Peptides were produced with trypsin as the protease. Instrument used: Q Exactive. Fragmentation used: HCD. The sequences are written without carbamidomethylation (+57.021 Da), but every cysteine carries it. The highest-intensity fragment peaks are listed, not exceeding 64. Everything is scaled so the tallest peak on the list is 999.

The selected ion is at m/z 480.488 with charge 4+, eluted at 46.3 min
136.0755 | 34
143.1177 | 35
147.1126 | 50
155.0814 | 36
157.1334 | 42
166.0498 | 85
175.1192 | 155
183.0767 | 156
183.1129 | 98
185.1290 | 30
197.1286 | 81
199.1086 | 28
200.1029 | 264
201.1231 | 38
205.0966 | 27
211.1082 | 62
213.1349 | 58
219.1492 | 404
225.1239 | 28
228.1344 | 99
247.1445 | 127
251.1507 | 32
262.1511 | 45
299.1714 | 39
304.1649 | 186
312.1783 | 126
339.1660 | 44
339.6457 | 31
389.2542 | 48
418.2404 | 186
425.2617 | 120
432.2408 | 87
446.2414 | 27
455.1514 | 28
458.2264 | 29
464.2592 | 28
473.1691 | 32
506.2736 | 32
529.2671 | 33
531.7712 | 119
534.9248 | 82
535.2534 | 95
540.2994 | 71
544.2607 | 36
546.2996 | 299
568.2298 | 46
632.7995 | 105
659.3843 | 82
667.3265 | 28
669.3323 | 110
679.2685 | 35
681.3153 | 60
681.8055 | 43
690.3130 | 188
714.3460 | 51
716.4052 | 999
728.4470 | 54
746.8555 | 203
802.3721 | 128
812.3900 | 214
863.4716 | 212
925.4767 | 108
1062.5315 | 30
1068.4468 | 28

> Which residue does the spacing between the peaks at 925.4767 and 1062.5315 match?
The residue mass of histidine (H) is 137.0589, which matches the gap of 137.0548.

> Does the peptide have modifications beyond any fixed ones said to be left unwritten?
Yes, it carries methylation on E11.

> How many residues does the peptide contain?
The peptide has 16 residues.

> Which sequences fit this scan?
AQVQLDSDHLE(me)EDIHR, 0.85; else something unlisted, 0.15

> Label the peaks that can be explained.
175.1192 = y1, 183.0767 = b2-NH3, 200.1029 = b2, 213.1349 = y3++, 299.1714 = b3, 312.1783 = y2, 425.2617 = y3, 455.1514 = int DSDH, 531.7712 = y8++, 632.7995 = y10++, 669.3323 = y5, 681.3153 = b12-H2O++, 746.8555 = y12++, 802.3721 = y13-NH3++, 812.3900 = y6, 925.4767 = y7, 1062.5315 = y8

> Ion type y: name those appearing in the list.
y1, y2, y3, y5, y6, y7, y8, y10 and y12.

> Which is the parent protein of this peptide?
Neurofilament medium polypeptide (NEFM, P07197, Homo sapiens), residues 169 to 184; number of other genes with the same peptide: 1.